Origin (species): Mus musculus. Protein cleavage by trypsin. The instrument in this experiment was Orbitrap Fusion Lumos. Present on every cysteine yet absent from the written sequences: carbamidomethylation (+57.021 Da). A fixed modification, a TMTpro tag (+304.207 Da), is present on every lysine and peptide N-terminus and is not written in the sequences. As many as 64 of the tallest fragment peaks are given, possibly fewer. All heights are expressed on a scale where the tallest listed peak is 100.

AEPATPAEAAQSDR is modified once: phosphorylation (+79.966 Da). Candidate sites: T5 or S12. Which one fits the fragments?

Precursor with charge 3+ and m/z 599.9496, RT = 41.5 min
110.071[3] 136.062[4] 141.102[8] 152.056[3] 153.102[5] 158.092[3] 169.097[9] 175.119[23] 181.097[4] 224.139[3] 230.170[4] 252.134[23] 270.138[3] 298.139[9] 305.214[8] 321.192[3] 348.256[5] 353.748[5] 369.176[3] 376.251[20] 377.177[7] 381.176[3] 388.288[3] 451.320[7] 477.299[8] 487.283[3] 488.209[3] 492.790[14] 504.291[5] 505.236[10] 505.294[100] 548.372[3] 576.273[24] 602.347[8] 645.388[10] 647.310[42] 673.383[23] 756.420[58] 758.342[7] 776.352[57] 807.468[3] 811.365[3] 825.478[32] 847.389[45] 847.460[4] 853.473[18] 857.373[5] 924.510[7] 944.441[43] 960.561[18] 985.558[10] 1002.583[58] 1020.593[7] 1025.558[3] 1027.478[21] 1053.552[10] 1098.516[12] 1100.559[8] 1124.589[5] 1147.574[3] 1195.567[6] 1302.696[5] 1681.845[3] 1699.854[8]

y(7) at 776.352, y(8) at 847.389 and y(9) at 944.441 can be explained by T5 but not by S12. The site is T5, and the peptide is written AEPAT(ph)PAEAAQSDR.

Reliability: 0.99
Ion assignments: PA-CO internal (141.102), y(1)-NH3 (158.092), PA internal (169.097), y(1) (175.119), EPA internal (298.139), whole tag (305.214), a(1) (348.256), PAEA internal (369.176), b(1) (376.251), y(3) (377.177), a(2) (477.299), b(2)-H2O (487.283), y(4)-NH3 (488.209), y(4) (505.236), b(2) (505.294), y(5) (576.273), b(3) (602.347), a(4) (645.388), y(6) (647.310), b(4) (673.383), b(5)-H3PO4 (756.420), y(7)-H2O (758.342), y(7) (776.352), y(8) (847.389), b(6)-H3PO4 (853.473), b(7)-H3PO4 (924.510), y(9) (944.441), y(10)-H3PO4 (1027.478), b(8)-H3PO4 (1053.552), y(11)-H3PO4 (1098.516), b(9)-H3PO4 (1124.589), y(12)-H3PO4 (1195.567)